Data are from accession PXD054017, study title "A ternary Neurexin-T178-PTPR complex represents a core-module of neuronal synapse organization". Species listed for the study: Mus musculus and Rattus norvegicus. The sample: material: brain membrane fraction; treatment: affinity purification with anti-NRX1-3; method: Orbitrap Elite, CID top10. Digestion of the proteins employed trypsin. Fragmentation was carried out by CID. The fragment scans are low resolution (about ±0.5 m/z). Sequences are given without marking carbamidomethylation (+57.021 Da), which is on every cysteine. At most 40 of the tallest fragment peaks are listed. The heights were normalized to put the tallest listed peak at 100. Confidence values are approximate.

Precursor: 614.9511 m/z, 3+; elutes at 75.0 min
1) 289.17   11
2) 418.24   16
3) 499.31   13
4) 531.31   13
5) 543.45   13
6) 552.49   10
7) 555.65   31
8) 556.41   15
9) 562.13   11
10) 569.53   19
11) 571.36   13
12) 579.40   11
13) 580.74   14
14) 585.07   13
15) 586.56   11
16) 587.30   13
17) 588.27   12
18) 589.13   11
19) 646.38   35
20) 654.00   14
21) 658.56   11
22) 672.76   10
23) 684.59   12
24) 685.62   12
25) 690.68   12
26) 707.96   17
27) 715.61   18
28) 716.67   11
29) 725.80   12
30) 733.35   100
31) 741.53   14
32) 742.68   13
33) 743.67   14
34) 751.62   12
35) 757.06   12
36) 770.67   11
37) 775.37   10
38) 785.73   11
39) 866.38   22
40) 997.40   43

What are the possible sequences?
TQNIMYDMISDLNER
Confidence in the match: 99%
Runners-up: nothing close

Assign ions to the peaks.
{"y(3)": 418.24, "b(8)²⁺": 499.31, "y(4)": 531.31, "b(9)²⁺": 555.65, "y(5)": 646.38, "y(6)": 733.35, "y(12)-H2O²⁺": 741.53, "b(13)²⁺": 770.67, "b(7)": 866.38, "b(8)": 997.40}

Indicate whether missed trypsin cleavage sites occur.
No site was missed.

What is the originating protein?
Small conductance calcium-activated potassium channel protein 2 (Kcnn2, P58390, Mus musculus), residues 745 to 759 (not unique: other genes encoding it, 1).

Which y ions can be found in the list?
y3, y4, y5 and y6.